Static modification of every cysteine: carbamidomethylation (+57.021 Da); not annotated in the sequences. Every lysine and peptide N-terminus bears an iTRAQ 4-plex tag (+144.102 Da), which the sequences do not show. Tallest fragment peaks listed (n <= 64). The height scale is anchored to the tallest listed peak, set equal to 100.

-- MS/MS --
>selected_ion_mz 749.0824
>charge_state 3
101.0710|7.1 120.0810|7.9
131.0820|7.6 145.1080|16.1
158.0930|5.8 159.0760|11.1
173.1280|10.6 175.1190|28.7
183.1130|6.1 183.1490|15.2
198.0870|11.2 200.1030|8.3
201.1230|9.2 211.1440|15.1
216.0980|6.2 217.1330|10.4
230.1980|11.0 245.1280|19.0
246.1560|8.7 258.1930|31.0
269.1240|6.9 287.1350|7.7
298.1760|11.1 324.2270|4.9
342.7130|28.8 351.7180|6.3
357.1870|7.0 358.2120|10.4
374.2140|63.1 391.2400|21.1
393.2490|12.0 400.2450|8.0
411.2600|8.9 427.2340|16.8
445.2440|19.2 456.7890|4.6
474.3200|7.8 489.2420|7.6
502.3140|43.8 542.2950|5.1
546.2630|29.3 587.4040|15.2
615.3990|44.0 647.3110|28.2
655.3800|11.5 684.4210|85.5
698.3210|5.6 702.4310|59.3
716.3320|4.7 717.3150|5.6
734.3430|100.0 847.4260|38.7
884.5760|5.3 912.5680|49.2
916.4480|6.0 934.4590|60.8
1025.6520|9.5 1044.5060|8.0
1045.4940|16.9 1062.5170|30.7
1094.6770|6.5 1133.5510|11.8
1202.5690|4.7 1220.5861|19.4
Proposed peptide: IPFISPLLSAQSISTGN[+0.9840]QAR
Certainty: confident, 99%
Mods: deamidation on N17
Molecular formula: C97[13C]3H165N26[15N]O31
Theoretical neutral mass: 2244.2236 Da
Share of listed intensity explained: 91%
Bond coverage: 17 of 19
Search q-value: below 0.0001
Protein's organism: Mus musculus
Identified fragments: 734.3430 -> y7; 684.4210 -> b5-H2O; 374.2140 -> y3; 934.4590 -> y9; 702.4310 -> b5; 912.5680 -> b7; 615.3990 -> b4; 502.3140 -> b3; 847.4260 -> y8; 258.1930 -> b1; 1062.5170 -> y10; 546.2630 -> y5; 175.1190 -> y1; 647.3110 -> y6; 1220.5861 -> y12; 445.2440 -> int PFIS; 245.1280 -> int PF; 1045.4940 -> y10-NH3; 145.1080 -> tag ion; 587.4040 -> a4; 183.1490 -> int PL-CO; 211.1440 -> int PL; 1133.5510 -> y11; 655.3800 -> int PFISPL; 198.0870 -> int QS-H2O; 159.0760 -> int SA; 298.1760 -> int ISP; 230.1980 -> a1; 173.1280 -> int IS-CO; 358.2120 -> int PFI; 217.1330 -> int PF-CO; 1025.6520 -> b8; 201.1230 -> int IS; 411.2600 -> int ISPL; 246.1560 -> y2; 200.1030 -> int AQ; 1044.5060 -> y10-H2O; 120.0810 -> imm F; 474.3200 -> a3; 287.1350 -> int SAQ; 489.2420 -> y4; 131.0820 -> int SA-CO; 101.0710 -> imm Q; 357.1870 -> y3-NH3; 269.1240 -> int SAQ-H2O; 1094.6770 -> b9-H2O; 216.0980 -> int QS; 183.1130 -> int IS-H2O; 916.4480 -> y9-H2O; 158.0930 -> y1-NH3; 717.3150 -> y7-NH3; 884.5760 -> a7; 542.2950 -> int PFISP; 324.2270 -> int PLL; 1202.5690 -> y12-H2O; 716.3320 -> y7-H2O

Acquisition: The sample under study is from Mus musculus. Conditions of this sample: material: sperm; itraq mix: Cmtm4 knockout and wild type. The peptides come from proteins digested with trypsin. Analysis was carried out on Q Exactive.